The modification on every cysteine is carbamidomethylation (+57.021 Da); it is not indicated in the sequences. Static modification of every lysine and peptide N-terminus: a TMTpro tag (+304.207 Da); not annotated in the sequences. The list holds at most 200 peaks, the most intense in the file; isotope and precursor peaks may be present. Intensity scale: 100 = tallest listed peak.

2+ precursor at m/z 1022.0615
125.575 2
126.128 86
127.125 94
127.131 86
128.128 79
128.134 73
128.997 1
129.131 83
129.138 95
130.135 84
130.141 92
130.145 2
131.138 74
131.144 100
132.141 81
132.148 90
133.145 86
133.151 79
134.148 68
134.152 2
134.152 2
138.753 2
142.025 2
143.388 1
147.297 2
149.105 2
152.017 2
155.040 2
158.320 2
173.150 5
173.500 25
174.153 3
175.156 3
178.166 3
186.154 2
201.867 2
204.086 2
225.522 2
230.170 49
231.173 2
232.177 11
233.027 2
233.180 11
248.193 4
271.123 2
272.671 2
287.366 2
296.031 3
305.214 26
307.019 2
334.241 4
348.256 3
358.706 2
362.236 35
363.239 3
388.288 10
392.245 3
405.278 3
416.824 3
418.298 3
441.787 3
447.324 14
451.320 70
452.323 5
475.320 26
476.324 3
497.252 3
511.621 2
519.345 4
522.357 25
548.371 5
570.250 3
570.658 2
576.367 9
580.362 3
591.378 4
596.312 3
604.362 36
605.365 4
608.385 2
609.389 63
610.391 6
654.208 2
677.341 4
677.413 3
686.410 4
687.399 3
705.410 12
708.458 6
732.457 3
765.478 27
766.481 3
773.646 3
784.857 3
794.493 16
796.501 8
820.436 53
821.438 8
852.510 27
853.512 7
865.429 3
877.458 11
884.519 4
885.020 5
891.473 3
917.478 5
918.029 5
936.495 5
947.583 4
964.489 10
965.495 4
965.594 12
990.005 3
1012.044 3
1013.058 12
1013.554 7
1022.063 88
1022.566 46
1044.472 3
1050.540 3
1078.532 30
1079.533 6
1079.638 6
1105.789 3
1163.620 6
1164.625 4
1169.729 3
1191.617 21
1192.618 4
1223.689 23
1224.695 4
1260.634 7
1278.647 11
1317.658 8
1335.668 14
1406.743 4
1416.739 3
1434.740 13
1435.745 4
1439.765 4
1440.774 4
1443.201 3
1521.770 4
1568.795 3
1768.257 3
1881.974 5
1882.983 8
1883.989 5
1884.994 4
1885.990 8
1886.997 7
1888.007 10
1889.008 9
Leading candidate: GIETDGSNLSGVSAK
P(correct): 0.99
Next best: none found
PTMs: only the fixed ones
Calculated mass: 2042.1141 Da
Precursor error: -2.8 ppm
Matched intensity: 86%
Cleavages seen: 14 of 14
Neutral mass: 2042.108 Da
Residues the ladder does not order: none
Peak identities: 126.128 (tag reporter); 127.125 (tag reporter); 127.131 (tag reporter); 128.128 (tag reporter); 128.134 (tag reporter); 129.131 (tag reporter); 129.138 (tag reporter); 130.135 (tag reporter); 130.141 (tag reporter); 130.145 (tag reporter); 131.138 (tag reporter); 131.144 (tag reporter); 132.141 (tag reporter); 132.148 (tag reporter); 133.145 (tag reporter); 133.151 (tag reporter); 134.148 (tag reporter); 134.152 (tag reporter); 134.152 (tag reporter); 305.214 (whole tag); 334.241 (a1); 362.236 (b1); 363.239 (b1 isotope); 447.324 (a2); 451.320 (y1); 452.323 (y1 isotope); 475.320 (b2); 476.324 (b2 isotope); 522.357 (y2); 576.367 (a3); 591.378 (y3-H2O); 604.362 (b3); 605.365 (b3 isotope); 609.389 (y3); 610.391 (y3 isotope); 677.413 (a4); 687.399 (b4-H2O); 705.410 (b4); 708.458 (y4); 765.478 (y5); 766.481 (y5 isotope); 820.436 (b5); 821.438 (b5 isotope); 852.510 (y6); 853.512 (y6 isotope); 877.458 (b6); 936.495 (a7); 947.583 (y7-H2O); 964.489 (b7); 965.495 (b7 isotope); 965.594 (y7); 1013.058 (prec-H2O^2+); 1013.554 (prec-H2O^2+ isotope); 1022.063 (prec^2+); 1022.566 (prec^2+ isotope); 1050.540 (a8); 1078.532 (b8); 1079.533 (b8 isotope); 1079.638 (y8); 1163.620 (a9); 1164.625 (a9 isotope); 1191.617 (b9); 1192.618 (b9 isotope); 1223.689 (y10); 1224.695 (y10 isotope); 1260.634 (b10-H2O); 1278.647 (b10); 1317.658 (b11-H2O); 1335.668 (b11); 1406.743 (a12); 1416.739 (b12-H2O); 1434.740 (b12); 1435.745 (b12 isotope); 1439.765 (y12); 1440.774 (y12 isotope); 1521.770 (b13); 1568.795 (y13)

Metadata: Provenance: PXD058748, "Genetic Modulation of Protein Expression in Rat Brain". The sample originates from Rattus norvegicus. The sample: material: whole brain. The digesting enzyme was trypsin. The mass spectrometer used was Orbitrap Fusion, with HCD as the fragmentation method.